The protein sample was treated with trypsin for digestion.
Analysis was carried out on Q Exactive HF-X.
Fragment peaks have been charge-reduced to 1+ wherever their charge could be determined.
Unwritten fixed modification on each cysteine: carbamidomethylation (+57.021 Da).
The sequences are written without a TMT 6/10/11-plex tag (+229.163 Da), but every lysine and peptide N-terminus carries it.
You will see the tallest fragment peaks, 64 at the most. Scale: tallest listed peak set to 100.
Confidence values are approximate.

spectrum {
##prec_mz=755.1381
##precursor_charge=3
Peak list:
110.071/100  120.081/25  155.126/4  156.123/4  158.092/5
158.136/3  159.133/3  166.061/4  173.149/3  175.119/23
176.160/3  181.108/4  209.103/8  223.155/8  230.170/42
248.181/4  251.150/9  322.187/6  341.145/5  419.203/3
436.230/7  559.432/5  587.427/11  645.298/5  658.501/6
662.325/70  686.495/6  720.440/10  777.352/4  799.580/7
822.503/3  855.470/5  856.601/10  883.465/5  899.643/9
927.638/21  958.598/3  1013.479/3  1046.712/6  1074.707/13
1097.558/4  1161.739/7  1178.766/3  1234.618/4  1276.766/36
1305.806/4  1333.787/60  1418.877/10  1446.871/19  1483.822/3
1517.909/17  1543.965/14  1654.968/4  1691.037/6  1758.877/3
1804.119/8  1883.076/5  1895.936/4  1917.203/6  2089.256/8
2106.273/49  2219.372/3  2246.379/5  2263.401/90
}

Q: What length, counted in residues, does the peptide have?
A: Its length is 13 residues.

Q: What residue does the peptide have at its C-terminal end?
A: It is arginine (R).

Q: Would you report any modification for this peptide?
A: Nope.

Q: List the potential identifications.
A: KIEEIKDFLLTAR
Confidence in the match: 99%

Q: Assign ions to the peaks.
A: imm. F at 120.08; y1-NH3 at 158.09; y1 at 175.12; intact tag at 230.17; a1 at 559.43; b1 at 587.43; y6 at 720.44; b4 at 958.60; y9 at 1305.81; b7 at 1543.97; b8 at 1691.04; b9 at 1804.12; b10 at 1917.20; parent at 2263.40

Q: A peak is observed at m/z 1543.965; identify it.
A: Ion b7 is the peak at m/z 1543.965: the first 7 residues (KIEEIKD), charge 1+.